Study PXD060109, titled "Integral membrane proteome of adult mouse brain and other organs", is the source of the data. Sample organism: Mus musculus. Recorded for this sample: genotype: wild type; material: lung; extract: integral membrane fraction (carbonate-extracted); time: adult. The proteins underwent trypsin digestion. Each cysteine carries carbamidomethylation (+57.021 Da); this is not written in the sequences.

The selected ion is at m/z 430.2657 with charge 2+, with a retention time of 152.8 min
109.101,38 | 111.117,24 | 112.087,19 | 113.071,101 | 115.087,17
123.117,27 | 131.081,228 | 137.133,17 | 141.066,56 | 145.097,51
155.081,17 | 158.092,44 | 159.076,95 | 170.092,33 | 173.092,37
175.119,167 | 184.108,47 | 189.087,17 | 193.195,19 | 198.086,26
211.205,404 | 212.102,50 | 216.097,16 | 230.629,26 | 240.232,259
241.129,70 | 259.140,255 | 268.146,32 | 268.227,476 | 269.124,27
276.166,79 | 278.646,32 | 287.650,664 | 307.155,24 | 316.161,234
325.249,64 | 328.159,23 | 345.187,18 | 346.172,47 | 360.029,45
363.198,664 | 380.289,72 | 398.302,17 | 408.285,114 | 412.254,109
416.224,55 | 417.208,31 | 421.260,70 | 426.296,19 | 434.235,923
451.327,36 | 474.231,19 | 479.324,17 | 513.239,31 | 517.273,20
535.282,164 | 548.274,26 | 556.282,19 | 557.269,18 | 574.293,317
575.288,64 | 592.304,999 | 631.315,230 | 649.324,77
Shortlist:
- (+210.20)-GGTASTR (confidence 90%)
Mods: myristoylation on the N-terminus
Error: -0.7 ppm
Source protein: MICOS complex subunit Mic19 (Chchd3, Q9CRB9)
Location: 2-8
Organism: Mus musculus
Measured neutral mass: 858.517 Da
Residues whose order the peaks leave open: none
Marked peaks:
112.087: immonium R-NH3
131.081: int(GT-CO)
141.066: int(GT-H2O)
145.097: int(TA-CO)
155.081: int(TA-H2O)
158.092: y(1)-NH3
159.076: int(GT)
173.092: int(TA)
175.119: y(1)
189.087: int(ST)
240.232: a(1)
259.140: y(2)-NH3
268.146: y(5)^2
268.227: b(1)
276.166: y(2)
287.650: y(6)-H2O^2
325.249: b(2)
345.187: y(3)-H2O
346.172: y(3)-NH3
363.198: y(3)
398.302: a(3)
408.285: b(3)-H2O
416.224: y(4)-H2O
417.208: y(4)-NH3
421.260: precursor-H2O^2
426.296: b(3)
434.235: y(4)
479.324: b(4)-H2O
517.273: y(5)-H2O
535.282: y(5)
574.293: y(6)-H2O
592.304: y(6)